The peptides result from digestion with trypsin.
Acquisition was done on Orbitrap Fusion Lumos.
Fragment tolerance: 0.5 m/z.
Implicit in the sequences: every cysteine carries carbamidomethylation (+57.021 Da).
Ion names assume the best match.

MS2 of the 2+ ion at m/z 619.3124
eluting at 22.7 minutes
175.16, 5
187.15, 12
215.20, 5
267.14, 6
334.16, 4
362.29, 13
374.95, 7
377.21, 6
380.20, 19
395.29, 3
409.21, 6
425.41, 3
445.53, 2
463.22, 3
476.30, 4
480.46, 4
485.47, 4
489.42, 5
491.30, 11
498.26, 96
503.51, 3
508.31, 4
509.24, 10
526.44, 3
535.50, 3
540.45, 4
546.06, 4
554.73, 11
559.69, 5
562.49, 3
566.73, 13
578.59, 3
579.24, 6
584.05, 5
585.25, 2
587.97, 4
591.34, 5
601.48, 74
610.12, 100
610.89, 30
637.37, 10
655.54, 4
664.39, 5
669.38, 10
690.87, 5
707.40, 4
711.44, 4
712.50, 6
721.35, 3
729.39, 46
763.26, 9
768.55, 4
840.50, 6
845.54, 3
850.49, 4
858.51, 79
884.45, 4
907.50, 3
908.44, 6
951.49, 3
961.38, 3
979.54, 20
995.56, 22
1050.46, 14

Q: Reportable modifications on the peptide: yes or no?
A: None.

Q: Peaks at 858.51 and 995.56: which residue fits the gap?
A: A difference of 137.05 is observed; it matches histidine (H), residue mass 137.06.

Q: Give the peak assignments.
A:
175.16: y1
601.48: y5
729.39: y6
858.51: y7
995.56: y8
498.26: y8^2
554.73: y9^2
380.20: b3
509.24: b4
637.37: b5
711.44: y6-18
840.50: y7-18
362.29: b3-18
491.30: b4-18
215.20: a2
610.12: p-18^2

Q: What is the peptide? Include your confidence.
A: EIHEQPESLR
Reliability: firm, 99%
Could also be: none

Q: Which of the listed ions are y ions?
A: y1, y5, y6, y7, y8 and y9.